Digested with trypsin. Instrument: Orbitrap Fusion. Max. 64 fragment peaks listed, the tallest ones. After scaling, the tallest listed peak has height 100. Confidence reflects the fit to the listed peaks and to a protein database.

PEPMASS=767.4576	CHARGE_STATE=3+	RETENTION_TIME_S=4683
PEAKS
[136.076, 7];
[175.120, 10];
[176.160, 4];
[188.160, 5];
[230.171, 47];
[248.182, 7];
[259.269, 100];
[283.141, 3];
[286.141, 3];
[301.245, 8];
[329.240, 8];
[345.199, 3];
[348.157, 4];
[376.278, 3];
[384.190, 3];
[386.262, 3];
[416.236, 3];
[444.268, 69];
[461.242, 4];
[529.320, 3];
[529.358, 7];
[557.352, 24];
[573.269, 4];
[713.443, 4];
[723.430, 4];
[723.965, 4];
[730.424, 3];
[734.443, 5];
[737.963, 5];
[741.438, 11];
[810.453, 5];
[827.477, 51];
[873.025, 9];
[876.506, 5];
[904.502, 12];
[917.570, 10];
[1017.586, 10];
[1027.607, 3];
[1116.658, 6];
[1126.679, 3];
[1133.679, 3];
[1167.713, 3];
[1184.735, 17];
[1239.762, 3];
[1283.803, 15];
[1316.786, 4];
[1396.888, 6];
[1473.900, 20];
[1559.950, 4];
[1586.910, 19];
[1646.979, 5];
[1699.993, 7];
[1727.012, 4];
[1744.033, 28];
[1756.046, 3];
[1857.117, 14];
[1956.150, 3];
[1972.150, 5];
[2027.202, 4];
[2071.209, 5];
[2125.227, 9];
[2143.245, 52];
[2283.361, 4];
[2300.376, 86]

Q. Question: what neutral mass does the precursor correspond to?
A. Result 2299.351 Da; calc: (m/z − 1.00728) × 3.

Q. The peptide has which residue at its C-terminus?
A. The residue is arginine (R).

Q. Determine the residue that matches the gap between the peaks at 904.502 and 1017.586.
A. Gap 113.084: leucine or isoleucine (L/I), residue mass 113.084.

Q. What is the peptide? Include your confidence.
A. (+229.16)-VDIPSYLVK(+229.16)PGQTIGVR (confidence 90%)

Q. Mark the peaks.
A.
175.120: y1
730.424: y7
827.477: y8
1184.735: y9
1283.803: y10
1396.888: y11
1559.950: y12
1646.979: y13
1744.033: y14
1972.150: y16
329.240: b1
444.268: b2
557.352: b3
741.438: b5
904.502: b6
1017.586: b7
1116.658: b8
1756.046: b12
2027.202: b15
810.453: y8-NH3
1167.713: y9-NH3
1727.012: y14-NH3
723.430: b5-H2O
301.245: a1
529.358: a3
713.443: a5
876.506: a6
2300.376: prec
283.141: int(PGQ)
348.157: int(PSY)
384.190: int(PGQT)
461.242: int(IPSY)
917.570: int(PSYLVK(+229.16))
136.076: immonium Y
230.171: tag ion

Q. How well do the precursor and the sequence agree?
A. The deviation from the calculated m/z of 767.4629 is -6.9 ppm.

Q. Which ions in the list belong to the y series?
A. y1, y7, y8, y9, y10, y11, y12, y13, y14 and y16.

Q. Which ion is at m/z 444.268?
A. The ion b2 accounts for m/z 444.268: the first 2 residues (VD), charge 1+.